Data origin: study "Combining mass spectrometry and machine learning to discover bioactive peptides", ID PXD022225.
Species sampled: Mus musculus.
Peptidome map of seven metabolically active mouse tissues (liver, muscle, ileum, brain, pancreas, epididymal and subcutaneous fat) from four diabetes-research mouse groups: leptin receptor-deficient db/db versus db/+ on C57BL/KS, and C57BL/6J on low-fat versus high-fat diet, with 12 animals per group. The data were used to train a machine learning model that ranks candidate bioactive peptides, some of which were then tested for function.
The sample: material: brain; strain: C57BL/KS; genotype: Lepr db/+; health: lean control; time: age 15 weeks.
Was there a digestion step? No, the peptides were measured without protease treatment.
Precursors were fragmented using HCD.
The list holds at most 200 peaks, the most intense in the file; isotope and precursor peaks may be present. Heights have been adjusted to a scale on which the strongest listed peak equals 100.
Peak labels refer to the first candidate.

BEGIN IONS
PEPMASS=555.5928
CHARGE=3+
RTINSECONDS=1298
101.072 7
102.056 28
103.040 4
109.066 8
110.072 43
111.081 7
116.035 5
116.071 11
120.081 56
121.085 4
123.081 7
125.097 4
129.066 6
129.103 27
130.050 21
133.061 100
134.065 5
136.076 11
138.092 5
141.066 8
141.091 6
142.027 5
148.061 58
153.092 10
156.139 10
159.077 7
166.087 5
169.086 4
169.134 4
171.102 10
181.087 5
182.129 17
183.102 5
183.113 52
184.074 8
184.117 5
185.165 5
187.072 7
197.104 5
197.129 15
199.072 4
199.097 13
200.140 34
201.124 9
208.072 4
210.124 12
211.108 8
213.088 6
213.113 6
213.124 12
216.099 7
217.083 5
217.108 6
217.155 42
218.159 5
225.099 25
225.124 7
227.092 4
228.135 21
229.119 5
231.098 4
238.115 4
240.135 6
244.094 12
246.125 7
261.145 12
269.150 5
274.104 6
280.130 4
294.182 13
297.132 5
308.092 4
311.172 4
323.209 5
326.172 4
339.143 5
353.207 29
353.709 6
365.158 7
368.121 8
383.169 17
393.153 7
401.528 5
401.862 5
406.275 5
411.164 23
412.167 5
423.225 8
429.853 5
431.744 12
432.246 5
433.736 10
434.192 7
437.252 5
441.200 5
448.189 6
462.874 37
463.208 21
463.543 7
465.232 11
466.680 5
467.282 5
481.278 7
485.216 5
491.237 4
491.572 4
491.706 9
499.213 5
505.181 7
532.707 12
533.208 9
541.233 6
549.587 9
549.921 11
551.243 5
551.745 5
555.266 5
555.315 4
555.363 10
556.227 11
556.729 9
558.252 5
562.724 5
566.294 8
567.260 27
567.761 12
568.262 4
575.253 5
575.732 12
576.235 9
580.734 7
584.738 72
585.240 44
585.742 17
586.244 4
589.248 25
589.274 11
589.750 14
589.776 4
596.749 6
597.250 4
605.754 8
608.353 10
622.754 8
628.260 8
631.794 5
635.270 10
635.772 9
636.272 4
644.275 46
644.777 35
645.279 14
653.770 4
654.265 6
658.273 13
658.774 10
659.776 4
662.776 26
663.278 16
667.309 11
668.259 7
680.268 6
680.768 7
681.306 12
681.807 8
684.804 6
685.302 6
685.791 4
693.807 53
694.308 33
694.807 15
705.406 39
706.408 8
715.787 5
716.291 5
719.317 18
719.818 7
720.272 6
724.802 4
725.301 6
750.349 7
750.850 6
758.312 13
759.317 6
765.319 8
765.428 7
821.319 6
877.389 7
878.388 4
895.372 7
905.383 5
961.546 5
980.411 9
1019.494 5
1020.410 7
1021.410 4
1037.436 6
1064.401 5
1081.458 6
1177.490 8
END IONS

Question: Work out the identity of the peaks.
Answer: 148.06 y1 +E; 261.15 y2 +L; 628.26 y5 +HDD; 765.32 y6 +H; 980.41 y8 +SQ; 1081.46 y9 +T; 541.23 y9^2; 605.75 y10^2 +E; 662.78 y11^2 +N; 719.32 y12^2 +I; 228.14 b2 +QV; 130.05 y1-H2O; 596.75 y10-H2O^2; 653.77 y11-H2O^2; 654.27 y11-NH3^2; 210.12 b2-H2O; 211.11 b2-NH3; 323.21 b3-H2O; 437.25 b4-H2O; 566.29 b5-H2O; 1019.49 b9-H2O; 693.81 b12-H2O^2; 750.35 b13-H2O^2; 101.07 a1; 200.14 a2; 549.59 p-H2O^3; 368.12 HDD internal; 505.18 HHDD internal; 102.06 imm. E; 110.07 imm. H; 549.92 p-H2O^3 13C; 597.25 y10-H2O^2 13C; 663.28 y11^2 13C; 694.31 b12-H2O^2 13C; 694.81 b12-H2O^2 13C2; 719.82 y12^2 13C; 750.85 b13-H2O^2 13C

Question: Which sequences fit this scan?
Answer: QVINETSQHHDDLE
Confidence: secure

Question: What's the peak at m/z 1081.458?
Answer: m/z 1081.458 is identified as y9, representing the last 9 residues (TSQHHDDLE), charge 1+.